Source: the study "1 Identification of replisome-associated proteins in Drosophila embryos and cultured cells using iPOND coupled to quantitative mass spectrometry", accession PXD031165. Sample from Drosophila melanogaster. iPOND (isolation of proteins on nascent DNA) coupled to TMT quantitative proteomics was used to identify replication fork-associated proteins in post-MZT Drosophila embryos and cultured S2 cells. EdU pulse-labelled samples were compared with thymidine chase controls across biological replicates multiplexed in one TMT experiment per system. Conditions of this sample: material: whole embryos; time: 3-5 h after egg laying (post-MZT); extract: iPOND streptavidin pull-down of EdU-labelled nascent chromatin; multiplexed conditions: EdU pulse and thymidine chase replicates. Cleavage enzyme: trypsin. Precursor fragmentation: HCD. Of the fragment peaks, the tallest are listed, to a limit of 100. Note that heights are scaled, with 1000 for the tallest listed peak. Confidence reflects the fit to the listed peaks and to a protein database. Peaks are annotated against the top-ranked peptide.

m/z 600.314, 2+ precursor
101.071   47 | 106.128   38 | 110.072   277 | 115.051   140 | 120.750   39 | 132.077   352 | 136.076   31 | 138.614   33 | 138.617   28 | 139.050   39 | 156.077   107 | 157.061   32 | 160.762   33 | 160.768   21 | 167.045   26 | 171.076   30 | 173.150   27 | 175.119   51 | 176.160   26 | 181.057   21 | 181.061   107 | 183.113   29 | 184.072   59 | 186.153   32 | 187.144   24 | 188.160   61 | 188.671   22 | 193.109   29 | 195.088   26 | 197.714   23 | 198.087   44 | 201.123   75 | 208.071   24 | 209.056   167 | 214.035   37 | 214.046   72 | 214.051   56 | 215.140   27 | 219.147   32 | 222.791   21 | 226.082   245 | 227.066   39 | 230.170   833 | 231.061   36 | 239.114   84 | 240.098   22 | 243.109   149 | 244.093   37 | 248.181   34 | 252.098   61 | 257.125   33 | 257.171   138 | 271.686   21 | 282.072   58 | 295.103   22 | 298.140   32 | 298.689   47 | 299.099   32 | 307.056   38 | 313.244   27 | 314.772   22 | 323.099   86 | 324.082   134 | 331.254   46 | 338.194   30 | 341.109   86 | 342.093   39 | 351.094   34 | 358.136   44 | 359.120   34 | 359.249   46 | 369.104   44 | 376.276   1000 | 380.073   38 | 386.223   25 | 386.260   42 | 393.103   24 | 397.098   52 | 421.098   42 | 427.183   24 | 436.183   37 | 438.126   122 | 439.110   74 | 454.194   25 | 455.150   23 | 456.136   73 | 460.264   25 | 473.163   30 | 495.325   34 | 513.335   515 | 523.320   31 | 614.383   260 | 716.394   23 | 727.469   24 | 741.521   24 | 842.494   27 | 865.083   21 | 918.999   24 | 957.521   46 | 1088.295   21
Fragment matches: 101.071 -> imm Q, 110.072 -> imm H, 226.082 -> b2-NH3, 230.170 -> tag ion, 243.109 -> b2, 341.109 -> b3-NH3, 358.136 -> b3, 359.120 -> internal-QDD, 359.249 -> y1-NH3, 376.276 -> y1, 455.150 -> b4-H2O, 456.136 -> b4-NH3, 473.163 -> b4, 495.325 -> y2-H2O, 513.335 -> y2, 614.383 -> y3, 727.469 -> y4, 842.494 -> y5, 957.521 -> y6
Interpretation: NQDDLTHK(+229.16)
Conf.: 0.99
Theoretical neutral mass: 1198.6145 Da | Backbone bonds with an ion: 6 of 7 | Observed mass: 1198.613 Da | Stretches of unproven order: N1-Q2